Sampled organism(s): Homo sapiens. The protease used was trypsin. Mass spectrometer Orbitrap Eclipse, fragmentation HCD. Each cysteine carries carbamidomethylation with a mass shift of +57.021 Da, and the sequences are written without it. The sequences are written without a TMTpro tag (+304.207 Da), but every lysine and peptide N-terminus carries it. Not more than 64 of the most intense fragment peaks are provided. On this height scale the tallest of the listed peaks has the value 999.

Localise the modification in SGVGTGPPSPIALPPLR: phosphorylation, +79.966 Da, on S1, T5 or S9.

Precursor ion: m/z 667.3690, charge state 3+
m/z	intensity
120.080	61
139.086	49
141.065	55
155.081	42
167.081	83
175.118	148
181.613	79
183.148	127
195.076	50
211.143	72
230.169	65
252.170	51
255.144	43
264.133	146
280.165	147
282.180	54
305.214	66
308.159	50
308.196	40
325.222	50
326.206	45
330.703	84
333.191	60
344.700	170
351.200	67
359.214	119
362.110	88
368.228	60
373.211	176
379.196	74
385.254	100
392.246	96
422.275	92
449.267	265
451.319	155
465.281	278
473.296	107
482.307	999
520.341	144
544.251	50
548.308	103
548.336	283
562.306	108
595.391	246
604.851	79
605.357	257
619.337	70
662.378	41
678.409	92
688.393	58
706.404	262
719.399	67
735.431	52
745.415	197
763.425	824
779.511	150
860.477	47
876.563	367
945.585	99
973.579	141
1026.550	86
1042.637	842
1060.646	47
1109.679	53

With the modification at S9, the peptide reads SGVGTGPPS[Phospho]PIALPPLR. The ion evidence from y11^2+ at 619.337, b5 at 706.404 and b6 at 763.425 matches a modified S9 and not a modification on T5. The signal assigned to b2 at 449.267, b3 at 548.336 and b6 at 763.425 is compatible with S9 and not with S1.

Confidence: 99%
Interpreted peaks: 482.307 is y4 | 1042.637 is y10-H3PO4 | 763.425 is b6 | 876.563 is y8 | 548.336 is b3 | 465.281 is y4-NH3 | 449.267 is b2 | 706.404 is b5 | 605.357 is b4 | 595.391 is y5 | 745.415 is b6-H2O | 779.511 is y7 | 175.118 is y1 | 520.341 is a3 | 183.148 is internal-PI-CO | 473.296 is y9-H3PO4^2+ | 385.254 is y3 | 945.585 is y9-H3PO4 | 392.246 is b1 | 678.409 is a5 | 362.110 is internal-PPS[Phospho] | 1026.550 is b9-H3PO4 | 211.143 is internal-PI | 619.337 is y11^2+ | 305.214 is whole tag | 368.228 is y3-NH3 | 688.393 is b5-H2O | 282.180 is internal-PIA | 735.431 is a6 | 860.477 is b7 | 155.081 is internal-GP | 308.196 is internal-LPP